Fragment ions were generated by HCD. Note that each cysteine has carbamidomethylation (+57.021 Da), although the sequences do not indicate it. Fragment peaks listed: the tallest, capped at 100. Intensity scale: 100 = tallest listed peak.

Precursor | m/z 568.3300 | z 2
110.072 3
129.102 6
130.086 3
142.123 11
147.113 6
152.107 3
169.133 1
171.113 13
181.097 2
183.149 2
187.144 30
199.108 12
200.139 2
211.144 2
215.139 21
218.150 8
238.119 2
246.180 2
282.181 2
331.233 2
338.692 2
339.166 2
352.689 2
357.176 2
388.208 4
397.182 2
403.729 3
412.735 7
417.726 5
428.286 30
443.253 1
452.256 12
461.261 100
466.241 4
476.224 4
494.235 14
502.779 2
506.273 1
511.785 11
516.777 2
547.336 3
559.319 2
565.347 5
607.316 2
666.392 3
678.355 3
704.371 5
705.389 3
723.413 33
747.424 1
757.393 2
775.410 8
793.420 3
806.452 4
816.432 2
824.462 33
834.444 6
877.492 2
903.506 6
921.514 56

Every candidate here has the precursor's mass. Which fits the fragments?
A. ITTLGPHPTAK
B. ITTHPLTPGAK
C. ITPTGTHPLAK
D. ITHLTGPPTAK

Choice C (ITPTGTHPLAK).

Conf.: good, 90%
Interpreted peaks: 147.113 [y1]; 218.150 [y2]; 331.233 [y3]; 428.286 [y4]; 565.347 [y5]; 666.392 [y6]; 723.413 [y7]; 824.462 [y8]; 412.735 [y8^2+]; 921.514 [y9]; 461.261 [y9^2+]; 511.785 [y10^2+]; 215.139 [b2]; 129.102 [y1-H2O]; 130.086 [y1-NH3]; 200.139 [y2-H2O]; 806.452 [y8-H2O]; 403.729 [y8-H2O^2+]; 903.506 [y9-H2O]; 502.779 [y10-H2O^2+]; 187.144 [a2]; 559.319 [precursor-H2O^2+]; 171.113 [internal-TP-CO]; 181.097 [internal-TP-H2O]; 183.149 [internal-PL-CO]; 199.108 [internal-TP]; 211.144 [internal-PL]; 282.181 [internal-PLA]; 357.176 [internal-TPTG]; 397.182 [internal-TGTH]; 494.235 [internal-PTGTH]; 110.072 [immonium H]